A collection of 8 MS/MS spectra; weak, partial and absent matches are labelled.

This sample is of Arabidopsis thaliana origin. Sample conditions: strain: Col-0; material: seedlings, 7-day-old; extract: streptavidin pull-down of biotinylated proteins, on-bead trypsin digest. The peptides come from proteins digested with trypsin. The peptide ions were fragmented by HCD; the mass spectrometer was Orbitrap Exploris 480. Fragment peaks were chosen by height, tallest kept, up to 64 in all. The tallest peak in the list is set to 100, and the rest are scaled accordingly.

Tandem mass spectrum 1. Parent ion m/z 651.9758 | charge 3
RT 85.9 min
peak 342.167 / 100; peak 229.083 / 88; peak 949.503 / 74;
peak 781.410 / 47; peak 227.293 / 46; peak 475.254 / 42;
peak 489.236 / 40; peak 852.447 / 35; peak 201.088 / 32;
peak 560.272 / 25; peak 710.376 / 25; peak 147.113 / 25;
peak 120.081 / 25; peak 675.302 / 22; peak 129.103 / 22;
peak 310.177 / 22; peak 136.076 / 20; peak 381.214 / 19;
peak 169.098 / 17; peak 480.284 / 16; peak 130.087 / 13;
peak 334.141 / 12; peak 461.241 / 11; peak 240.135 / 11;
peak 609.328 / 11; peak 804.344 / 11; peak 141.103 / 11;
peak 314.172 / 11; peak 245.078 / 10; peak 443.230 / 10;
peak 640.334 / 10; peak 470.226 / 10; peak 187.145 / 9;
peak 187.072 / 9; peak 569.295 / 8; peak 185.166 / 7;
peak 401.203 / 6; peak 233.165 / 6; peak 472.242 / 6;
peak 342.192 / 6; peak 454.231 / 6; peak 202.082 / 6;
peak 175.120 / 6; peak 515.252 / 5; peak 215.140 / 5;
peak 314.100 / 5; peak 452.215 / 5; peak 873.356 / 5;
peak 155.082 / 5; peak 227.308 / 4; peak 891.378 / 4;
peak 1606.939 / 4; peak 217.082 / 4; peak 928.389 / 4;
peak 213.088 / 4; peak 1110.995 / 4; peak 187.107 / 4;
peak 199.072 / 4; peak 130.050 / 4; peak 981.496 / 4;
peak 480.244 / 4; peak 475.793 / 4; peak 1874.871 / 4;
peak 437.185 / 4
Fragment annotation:
147.113,y1 +K
310.177,y2 +Y
381.214,y3 +A
480.284,y4 +V
609.328,y5 +E
710.376,y6 +T
781.410,y7 +A
852.447,y8 +A
949.503,y9 +P
475.254,y9^2+
229.083,b2 +[Delta:H(2)C(2)]-SD
342.167,b3 +L
489.236,b4 +F
560.272,b5 +A
675.302,b6 +D
804.344,b7 +E
891.378,b8 +S
129.103,y1-H2O
130.087,y1-NH3
201.088,a2
314.172,a3
461.241,a4
141.103,internal PA-CO
169.098,internal PA
187.072,internal AD
199.072,internal ES-H2O
202.082,internal SN
217.082,internal ES
240.135,internal PAA
245.078,internal DE
334.141,internal FAD
401.203,internal ATEV
470.226,internal PAATE
569.295,internal PAATEV
120.081,F immonium
136.076,Y immonium
Putative peptide: [Delta:H(2)C(2)]-SDLFADESNPAATEVAYK (90%)

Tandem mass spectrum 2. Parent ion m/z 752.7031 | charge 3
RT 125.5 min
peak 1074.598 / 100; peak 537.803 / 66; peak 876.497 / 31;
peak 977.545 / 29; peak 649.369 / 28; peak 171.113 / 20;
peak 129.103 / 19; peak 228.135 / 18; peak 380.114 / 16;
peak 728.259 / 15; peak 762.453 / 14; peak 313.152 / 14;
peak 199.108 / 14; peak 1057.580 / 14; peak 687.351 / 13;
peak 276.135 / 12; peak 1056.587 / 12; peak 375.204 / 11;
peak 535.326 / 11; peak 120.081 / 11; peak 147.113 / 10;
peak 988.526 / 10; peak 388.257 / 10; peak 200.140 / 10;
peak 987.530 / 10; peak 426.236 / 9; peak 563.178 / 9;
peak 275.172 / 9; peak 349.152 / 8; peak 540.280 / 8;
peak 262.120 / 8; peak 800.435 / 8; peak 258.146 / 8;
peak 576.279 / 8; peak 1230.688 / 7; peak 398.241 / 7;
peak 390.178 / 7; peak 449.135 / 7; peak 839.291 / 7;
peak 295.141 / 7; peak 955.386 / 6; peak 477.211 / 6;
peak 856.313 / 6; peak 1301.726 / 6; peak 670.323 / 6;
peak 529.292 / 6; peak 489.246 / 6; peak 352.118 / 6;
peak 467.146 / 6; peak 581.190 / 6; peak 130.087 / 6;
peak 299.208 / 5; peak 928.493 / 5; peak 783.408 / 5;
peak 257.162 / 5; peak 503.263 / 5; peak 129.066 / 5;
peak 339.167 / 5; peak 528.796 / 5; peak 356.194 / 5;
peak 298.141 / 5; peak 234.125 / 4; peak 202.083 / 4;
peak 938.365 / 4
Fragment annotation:
147.113,y1 +K
275.172,y2 +Q
388.257,y3 +L
535.326,y4 +F
649.369,y5 +N
762.453,y6 +I
876.497,y7 +N
977.545,y8 +T
1074.598,y9 +P
537.803,y9^2+
1230.688,y11 +GV
1301.726,y12 +A
380.114,b3 +DC[Trioxidation]L
467.146,b4 +S
581.190,b5 +N
728.259,b6 +F
856.313,b7 +Q
955.386,b8 +V
129.103,y1-H2O
130.087,y1-NH3
257.162,y2-H2O
258.146,y2-NH3
1056.587,y9-H2O
1057.580,y9-NH3
528.796,y9-H2O^2+
529.292,y9-NH3^2+
449.135,b4-H2O
563.178,b5-H2O
839.291,b7-NH3
938.365,b8-NH3
352.118,a3
129.066,internal AG
171.113,internal VA
199.108,internal PT
200.140,internal QV-CO
202.083,internal SN
228.135,internal QV
234.125,internal NF-CO
262.120,internal NF
276.135,internal FQ
295.141,internal PTN-H2O
313.152,internal PTN
349.152,internal SNF
356.194,internal QVAG
375.204,internal FQV
390.178,internal NFQ
426.236,internal PTNI
477.211,internal SNFQ
489.246,internal NFQV
503.263,internal NFLQ
540.280,internal PTNIN
687.351,internal PTNINF
120.081,F immonium
Putative peptide: DC[Trioxidation]LSNFQVAGVPTNINFLQK (85%)

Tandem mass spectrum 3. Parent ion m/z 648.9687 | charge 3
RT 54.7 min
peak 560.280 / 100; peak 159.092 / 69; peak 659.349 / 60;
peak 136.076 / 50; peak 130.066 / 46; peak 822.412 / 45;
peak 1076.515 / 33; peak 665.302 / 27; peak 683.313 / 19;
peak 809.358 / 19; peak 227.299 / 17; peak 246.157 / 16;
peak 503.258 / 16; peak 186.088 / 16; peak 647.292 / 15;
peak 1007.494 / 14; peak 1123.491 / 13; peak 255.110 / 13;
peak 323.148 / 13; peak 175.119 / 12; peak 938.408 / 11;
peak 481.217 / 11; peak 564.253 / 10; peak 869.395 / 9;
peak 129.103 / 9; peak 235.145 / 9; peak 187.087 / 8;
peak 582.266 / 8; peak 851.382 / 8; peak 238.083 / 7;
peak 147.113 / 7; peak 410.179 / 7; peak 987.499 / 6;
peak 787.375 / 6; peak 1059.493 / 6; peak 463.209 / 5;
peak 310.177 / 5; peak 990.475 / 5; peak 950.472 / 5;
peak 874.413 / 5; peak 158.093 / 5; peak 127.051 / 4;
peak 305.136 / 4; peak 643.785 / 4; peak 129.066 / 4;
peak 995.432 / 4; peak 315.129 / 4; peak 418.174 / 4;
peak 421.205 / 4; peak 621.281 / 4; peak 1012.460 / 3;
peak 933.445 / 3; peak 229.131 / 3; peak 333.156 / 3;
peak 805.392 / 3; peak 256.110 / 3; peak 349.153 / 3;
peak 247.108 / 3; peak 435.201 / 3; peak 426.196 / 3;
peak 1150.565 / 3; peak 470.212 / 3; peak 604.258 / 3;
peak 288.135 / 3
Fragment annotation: none
Putative peptide: unidentified

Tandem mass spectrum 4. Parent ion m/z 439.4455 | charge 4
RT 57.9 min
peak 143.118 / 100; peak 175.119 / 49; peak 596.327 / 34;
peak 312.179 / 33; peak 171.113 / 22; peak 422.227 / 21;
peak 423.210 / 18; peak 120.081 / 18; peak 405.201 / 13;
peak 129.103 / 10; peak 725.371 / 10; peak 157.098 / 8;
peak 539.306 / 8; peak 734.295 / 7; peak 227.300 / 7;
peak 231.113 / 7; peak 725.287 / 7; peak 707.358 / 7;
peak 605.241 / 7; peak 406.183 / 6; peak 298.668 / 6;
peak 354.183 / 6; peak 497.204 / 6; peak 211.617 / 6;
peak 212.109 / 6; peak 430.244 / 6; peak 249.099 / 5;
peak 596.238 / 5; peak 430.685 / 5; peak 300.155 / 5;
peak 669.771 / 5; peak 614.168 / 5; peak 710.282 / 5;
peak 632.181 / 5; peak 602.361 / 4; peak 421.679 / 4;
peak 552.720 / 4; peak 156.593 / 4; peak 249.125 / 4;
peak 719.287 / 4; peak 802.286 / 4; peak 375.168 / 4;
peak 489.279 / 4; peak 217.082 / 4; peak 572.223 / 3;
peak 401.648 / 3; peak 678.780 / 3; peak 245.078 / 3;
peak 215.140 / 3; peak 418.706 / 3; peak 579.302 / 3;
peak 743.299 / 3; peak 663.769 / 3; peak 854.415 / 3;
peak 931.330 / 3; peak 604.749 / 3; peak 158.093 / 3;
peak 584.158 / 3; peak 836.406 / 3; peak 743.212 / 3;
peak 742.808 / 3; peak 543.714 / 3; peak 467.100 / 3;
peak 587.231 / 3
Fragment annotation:
175.119,y1 +R
312.179,y2 +H
156.593,y2^2+
539.306,y4 +VQ
596.327,y5 +G
298.668,y5^2+
725.371,y6 +E
854.415,y7 +E
497.204,y8^2+ +D[Cation:Al]
605.241,y10^2+ +SE
678.780,y11^2+ +F
743.299,y12^2+ +E
157.098,b2 +VG
158.093,y1-NH3
422.227,y3-H2O
423.210,y3-NH3
212.109,y3-NH3^2+
579.302,y5-NH3
707.358,y6-H2O
354.183,y6-H2O^2+
836.406,y7-H2O
418.706,y7-H2O^2+
552.720,y9-H2O^2+
596.238,y10-H2O^2+
669.771,y11-H2O^2+
734.295,y12-H2O^2+
129.103,a2
143.118,internal GI-CO
171.113,internal GI
217.082,internal SE
300.155,internal GIE
120.081,F immonium
Putative peptide: VGIEFSEDEEGVQHR with an aluminium ion in place of three protons (+23.958 Da); the site is not settled (90%)

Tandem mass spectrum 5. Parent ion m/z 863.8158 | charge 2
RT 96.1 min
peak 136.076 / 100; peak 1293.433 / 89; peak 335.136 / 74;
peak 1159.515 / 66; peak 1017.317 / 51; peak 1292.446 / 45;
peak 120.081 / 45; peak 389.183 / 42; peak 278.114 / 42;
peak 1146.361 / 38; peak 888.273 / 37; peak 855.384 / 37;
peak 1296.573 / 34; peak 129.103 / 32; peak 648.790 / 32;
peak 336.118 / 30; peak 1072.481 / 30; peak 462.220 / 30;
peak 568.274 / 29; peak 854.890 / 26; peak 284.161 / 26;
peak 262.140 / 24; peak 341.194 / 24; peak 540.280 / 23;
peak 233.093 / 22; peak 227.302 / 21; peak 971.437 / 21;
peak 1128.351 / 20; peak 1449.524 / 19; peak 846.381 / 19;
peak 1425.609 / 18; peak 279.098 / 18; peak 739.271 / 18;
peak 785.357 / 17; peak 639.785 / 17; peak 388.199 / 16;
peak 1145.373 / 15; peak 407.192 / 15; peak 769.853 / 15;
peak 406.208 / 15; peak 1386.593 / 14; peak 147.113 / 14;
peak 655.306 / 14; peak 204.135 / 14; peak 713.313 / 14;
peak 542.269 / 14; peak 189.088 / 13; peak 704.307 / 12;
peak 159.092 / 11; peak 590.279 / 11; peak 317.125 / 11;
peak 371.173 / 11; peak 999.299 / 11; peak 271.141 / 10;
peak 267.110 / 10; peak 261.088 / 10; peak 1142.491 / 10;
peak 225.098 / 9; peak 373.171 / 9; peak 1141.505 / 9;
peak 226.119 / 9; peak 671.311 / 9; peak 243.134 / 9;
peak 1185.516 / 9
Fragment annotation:
147.113,y1 +K
262.140,y2 +D
462.220,y4 +AE
590.279,y5 +Q
739.271,y6 +C[Methylthio]
888.273,y7 +C[Methylthio]
1017.317,y8 +E
1146.361,y9 +Q[Deamidated]
1293.433,y10 +F
1449.524,y12 +GV
278.114,b2 +YN
335.136,b3 +G
129.103,y1-H2O
373.171,y3-H2O
999.299,y8-H2O
1128.351,y9-H2O
261.088,b2-NH3
317.125,b3-H2O
271.141,internal NGV
120.081,F immonium
136.076,Y immonium
Putative peptide: YNGVFQ[Deamidated]EC[Methylthio]C[Methylthio]QAEDK (95%)

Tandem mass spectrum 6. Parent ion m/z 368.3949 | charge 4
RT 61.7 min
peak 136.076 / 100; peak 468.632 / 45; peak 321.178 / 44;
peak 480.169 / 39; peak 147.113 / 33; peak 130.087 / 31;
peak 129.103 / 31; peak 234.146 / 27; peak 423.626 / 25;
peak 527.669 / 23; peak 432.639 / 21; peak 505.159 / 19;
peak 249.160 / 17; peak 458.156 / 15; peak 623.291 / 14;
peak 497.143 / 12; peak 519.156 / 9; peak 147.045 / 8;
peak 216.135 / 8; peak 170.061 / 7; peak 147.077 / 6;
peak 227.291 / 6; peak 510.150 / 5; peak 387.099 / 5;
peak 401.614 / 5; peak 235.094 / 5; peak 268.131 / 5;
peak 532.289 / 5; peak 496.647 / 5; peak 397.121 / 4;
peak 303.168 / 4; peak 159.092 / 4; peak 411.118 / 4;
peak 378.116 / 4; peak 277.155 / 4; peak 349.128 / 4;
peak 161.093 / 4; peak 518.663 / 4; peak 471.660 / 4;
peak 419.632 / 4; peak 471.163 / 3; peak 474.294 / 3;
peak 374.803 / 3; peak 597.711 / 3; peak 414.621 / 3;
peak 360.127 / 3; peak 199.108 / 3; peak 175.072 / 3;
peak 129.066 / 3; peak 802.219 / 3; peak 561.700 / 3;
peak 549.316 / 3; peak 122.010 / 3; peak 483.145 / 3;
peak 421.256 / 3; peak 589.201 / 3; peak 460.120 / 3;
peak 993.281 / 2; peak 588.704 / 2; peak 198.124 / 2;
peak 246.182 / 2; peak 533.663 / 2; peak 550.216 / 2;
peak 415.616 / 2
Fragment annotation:
147.113,y1 +K
234.146,y2 +S
321.178,y3 +S
161.093,y3^2+
597.711,y10^2+
277.155,b2 +YI
129.103,y1-H2O
130.087,y1-NH3
216.135,y2-H2O
303.168,y3-H2O
588.704,y10-H2O^2+
589.201,y10-NH3^2+
249.160,a2
147.077,internal SS-CO
175.072,internal SS
378.116,internal IC[Methylthio]D
136.076,Y immonium
Putative peptide: YIC[Methylthio]DNQDTISSK, carrying a calcium ion in place of two protons (+37.947 Da) at an undetermined site (40%)

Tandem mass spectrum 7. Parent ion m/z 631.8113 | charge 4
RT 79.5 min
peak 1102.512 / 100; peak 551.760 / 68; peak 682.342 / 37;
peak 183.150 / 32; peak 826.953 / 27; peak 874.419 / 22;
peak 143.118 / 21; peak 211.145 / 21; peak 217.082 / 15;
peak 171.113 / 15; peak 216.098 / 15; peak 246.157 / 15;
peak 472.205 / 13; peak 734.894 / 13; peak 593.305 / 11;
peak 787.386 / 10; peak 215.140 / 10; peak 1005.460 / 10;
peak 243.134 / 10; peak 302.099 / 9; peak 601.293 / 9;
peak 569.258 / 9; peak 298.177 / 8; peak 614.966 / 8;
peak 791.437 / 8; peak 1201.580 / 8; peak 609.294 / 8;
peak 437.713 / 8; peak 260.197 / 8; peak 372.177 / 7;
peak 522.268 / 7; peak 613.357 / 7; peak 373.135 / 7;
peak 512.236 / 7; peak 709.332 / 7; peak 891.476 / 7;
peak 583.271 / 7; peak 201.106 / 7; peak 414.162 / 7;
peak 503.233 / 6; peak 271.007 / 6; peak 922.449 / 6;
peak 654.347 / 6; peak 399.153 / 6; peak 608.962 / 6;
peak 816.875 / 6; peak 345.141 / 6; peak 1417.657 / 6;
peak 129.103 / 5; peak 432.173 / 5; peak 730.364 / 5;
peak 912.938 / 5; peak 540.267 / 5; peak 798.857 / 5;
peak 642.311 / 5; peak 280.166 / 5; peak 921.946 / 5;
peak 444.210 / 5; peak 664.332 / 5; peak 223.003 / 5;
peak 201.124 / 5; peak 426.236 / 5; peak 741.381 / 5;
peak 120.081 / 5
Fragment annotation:
246.157,y2 +AR
522.268,y4 +FE
593.305,y5 +A
730.364,y6 +H
787.386,y7 +G
874.419,y8 +S
437.713,y8^2+
1005.460,y9 +M
503.233,y9^2+
1102.512,y10 +P
551.760,y10^2+
1201.580,y11 +V
601.293,y11^2+
444.210,y12^3+ +E
1417.657,y13 +S
709.332,y13^2+
816.875,y15^2+ +SQ
921.946,y17^2+ +PL
614.966,y17^3+
171.113,b2 +VA
472.205,b5 +N[Deamidated]GE
569.258,b6 +P
682.342,b7 +L
912.938,y17-H2O^2+
664.332,b7-H2O
143.118,a2
654.347,a7
183.150,internal PL-CO
201.124,internal LS
211.145,internal PL
216.098,internal SQ
217.082,internal SE
280.166,internal PLS-H2O
298.177,internal PLS
302.099,internal N[Deamidated]GE
345.141,internal QSE
373.135,internal AN[Deamidated]GE
399.153,internal N[Deamidated]GEP
426.236,internal PLSQ
432.173,internal SQSE
642.311,internal PLSQSE
120.081,F immonium
922.449,y17^2+ M+1
Putative peptide: VAN[Deamidated]GEPLPLSQSEVPMSGHAFEAR (95%)

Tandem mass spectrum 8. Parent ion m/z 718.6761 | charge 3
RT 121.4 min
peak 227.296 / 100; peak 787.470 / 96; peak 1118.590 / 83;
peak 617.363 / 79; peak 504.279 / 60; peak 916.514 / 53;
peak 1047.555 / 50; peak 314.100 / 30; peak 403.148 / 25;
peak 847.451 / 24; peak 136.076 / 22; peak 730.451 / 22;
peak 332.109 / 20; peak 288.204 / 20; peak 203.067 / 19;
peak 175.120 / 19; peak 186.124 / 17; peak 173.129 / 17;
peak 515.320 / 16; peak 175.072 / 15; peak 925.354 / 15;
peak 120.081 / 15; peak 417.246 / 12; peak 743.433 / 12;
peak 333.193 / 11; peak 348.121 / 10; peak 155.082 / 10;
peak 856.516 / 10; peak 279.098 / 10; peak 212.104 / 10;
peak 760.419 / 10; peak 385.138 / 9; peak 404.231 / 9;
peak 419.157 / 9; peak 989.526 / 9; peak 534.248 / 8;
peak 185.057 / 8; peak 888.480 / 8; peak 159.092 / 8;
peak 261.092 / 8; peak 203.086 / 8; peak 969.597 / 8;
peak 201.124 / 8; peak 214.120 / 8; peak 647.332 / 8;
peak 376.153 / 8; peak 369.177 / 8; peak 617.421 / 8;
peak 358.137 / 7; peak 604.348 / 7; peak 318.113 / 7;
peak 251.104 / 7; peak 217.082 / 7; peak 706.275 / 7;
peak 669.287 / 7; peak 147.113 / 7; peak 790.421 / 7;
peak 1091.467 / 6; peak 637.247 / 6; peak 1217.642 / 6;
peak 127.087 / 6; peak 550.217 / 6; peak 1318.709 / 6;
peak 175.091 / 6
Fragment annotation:
175.120,y1 +R
288.204,y2 +L
417.246,y3 +E
504.279,y4 +S
617.363,y5 +L
730.451,y6 +I
787.470,y7 +G
916.514,y8 +E
185.057,b2 +N[Ammonia-loss]S
314.100,b3 +E
385.138,b4 +A
706.275,b7 +FSS
1091.467,b11
348.121,internal AM[Oxidation]E
120.081,F immonium
Putative peptide: N[Ammonia-loss]SEAFSSNSIAM[Oxidation]EGILSELR (35%)